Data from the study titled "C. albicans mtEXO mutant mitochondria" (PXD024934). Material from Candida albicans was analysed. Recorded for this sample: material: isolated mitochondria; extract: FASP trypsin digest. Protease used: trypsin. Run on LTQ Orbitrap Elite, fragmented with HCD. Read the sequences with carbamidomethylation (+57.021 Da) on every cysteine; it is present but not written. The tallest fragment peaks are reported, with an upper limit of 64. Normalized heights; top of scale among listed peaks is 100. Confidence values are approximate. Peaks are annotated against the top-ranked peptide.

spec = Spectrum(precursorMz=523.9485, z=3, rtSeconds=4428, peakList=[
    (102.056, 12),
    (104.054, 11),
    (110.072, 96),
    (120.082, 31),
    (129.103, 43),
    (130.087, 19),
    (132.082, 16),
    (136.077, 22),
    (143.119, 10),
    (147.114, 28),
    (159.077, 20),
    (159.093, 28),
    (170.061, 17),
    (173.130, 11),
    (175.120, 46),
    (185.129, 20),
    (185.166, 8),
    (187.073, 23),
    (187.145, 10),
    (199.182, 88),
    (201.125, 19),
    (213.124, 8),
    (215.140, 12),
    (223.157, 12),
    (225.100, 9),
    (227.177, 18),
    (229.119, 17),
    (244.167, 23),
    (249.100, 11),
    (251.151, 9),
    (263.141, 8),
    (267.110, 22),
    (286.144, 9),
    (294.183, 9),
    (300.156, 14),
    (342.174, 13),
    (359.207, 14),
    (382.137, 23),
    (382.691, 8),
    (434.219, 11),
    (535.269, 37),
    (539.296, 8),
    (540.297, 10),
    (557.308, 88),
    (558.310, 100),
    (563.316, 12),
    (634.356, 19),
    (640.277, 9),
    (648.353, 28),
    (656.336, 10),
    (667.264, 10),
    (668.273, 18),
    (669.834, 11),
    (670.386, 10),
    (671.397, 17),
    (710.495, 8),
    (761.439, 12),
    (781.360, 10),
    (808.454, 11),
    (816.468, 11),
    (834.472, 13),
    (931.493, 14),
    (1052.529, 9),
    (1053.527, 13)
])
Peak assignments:
m/z 175.120: y1 +R
m/z 434.219: y3 +MQ
m/z 535.269: y4 +T
m/z 648.353: y5 +L
m/z 761.439: y6 +L
m/z 382.137: internal EHD
m/z 102.056: immonium E
m/z 104.054: immonium M
m/z 110.072: immonium H
m/z 159.093: immonium W
Peptide candidates:
- WKEHDLLLTMQR | 90%
Mods: none | Calculated monoisotopic mass: 1568.8133 Da | Source protein: Large ribosomal subunit protein mL38 (CAALFM_C203560CA, Q5AHD3) | Location: 158-169 | Organism: Candida albicans | Neutral mass: 1568.824 Da | Stretches of unproven order: W1-L6, M10-Q11